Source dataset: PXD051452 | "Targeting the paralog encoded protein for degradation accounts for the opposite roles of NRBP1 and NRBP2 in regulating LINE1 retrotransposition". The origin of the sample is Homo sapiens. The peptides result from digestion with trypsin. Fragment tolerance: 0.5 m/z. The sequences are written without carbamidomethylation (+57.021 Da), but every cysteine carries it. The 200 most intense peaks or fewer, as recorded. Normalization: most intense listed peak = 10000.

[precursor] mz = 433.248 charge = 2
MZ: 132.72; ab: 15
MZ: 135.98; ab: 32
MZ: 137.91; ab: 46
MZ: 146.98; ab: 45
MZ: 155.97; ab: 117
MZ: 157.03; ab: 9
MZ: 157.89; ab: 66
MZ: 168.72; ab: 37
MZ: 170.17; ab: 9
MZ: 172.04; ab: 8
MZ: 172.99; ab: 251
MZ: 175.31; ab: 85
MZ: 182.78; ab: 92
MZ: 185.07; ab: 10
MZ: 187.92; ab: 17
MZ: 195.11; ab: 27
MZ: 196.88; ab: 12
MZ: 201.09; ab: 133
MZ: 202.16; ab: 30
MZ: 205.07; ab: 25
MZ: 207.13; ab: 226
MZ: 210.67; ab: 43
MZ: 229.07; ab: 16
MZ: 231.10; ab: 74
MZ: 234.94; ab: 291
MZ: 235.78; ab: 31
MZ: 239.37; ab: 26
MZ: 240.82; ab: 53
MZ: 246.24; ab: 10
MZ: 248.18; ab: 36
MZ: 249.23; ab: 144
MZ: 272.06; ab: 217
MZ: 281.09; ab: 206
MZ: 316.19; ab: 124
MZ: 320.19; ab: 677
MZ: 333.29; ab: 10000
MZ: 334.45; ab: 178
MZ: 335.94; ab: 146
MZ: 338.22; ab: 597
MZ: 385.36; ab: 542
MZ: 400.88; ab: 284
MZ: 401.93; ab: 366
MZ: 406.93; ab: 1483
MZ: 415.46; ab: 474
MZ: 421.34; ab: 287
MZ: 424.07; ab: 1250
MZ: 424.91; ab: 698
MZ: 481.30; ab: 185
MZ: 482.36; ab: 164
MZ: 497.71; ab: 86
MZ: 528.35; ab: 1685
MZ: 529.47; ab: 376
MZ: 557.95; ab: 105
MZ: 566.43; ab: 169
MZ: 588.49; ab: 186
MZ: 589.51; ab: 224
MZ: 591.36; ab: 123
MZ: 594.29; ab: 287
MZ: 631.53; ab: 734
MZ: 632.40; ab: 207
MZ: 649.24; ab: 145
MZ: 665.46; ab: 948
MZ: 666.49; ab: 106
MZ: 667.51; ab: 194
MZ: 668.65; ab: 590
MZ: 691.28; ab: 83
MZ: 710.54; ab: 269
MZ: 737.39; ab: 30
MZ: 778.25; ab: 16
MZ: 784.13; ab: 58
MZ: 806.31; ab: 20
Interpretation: SIHE(me)IPR 90%
Chemical formula: C38H64N12O11 | Intensity explained: 63% | Backbone bonds with an ion: 4 of 6 | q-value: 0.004 | Neutral mass: 864.481 Da | Residues whose order the peaks leave open: S1-I2, P6-R7
Fragment ions: 272.06 is y2 | 320.19 is b3-H2O | 333.29 is y5++ | 338.22 is b3 | 385.36 is y3 | 424.07 is prec-H2O++ | 528.35 is y4 | 529.47 is y4 13C | 594.29 is b5 | 665.46 is y5 | 666.49 is y5 13C